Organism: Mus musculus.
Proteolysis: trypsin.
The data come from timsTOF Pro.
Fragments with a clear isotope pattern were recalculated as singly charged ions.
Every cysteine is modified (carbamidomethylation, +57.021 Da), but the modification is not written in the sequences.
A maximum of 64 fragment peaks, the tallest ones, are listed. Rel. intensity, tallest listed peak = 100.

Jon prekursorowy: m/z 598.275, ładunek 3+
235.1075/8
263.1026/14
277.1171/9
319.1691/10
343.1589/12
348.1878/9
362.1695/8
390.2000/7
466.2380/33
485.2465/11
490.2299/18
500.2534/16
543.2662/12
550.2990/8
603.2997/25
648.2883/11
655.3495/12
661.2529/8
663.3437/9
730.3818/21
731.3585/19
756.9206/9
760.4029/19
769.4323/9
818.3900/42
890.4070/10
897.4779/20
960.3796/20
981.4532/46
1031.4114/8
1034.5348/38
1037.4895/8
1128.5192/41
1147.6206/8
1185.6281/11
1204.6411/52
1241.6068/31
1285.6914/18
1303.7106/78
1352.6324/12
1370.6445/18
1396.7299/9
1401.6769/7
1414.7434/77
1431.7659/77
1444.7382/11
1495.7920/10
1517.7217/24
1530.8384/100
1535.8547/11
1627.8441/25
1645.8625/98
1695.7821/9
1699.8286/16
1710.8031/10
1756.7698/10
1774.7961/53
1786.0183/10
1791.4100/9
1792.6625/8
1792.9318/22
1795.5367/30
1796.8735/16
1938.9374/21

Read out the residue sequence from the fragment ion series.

The neutral mass of the precursor (m/z 598.275, 3+) is 1791.803 Da.

The y-ion series, read from the C-terminus, with a start of 19.018 (water plus a proton):
y(n) 319.1691: +300.1513 = a gap that this step does not resolve
y(n) 466.2380: +147.0689 = F
y(n) 603.2997: +137.0617 = H
y(n) 731.3585: +128.0588 = Q
y(n) 818.3900: +87.0315 = S
y(n) 981.4532: +163.0632 = Y
y(n) 1128.5192: +147.0660 = F
y(n) 1241.6068: +113.0876 = L/I
y(n) 1370.6445: +129.0377 = E
y(n) 1517.7217: +147.0772 = F
Delta mass, final y ion to intact peptide (MH+): 275.09 = perhaps M(+15.99) + Q (order unknown)

These singly charged ions give only part of the sequence: <gap 275.09>FELFYSQHF<gap 300.1513>. L stands for leucine or isoleucine, which have the same mass.

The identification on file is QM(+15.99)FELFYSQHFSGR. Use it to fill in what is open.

275.09 Da is QM(+15.99), whose residues add up to 275.094.
300.1513 Da is SGR, whose residues add up to 300.155.
Peptide mass: 1791.804 Da (calculated).

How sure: firm, 99%
Assigned peaks: y3 (319.1691) | FEL internal (390.2000) | y4 (466.2380) | y5 (603.2997) | y6 (731.3585) | y7 (818.3900) | y8 (981.4532) | y9 (1128.5192) | y10 (1241.6068) | y11-H2O (1352.6324) | y11 (1370.6445) | y12 (1517.7217)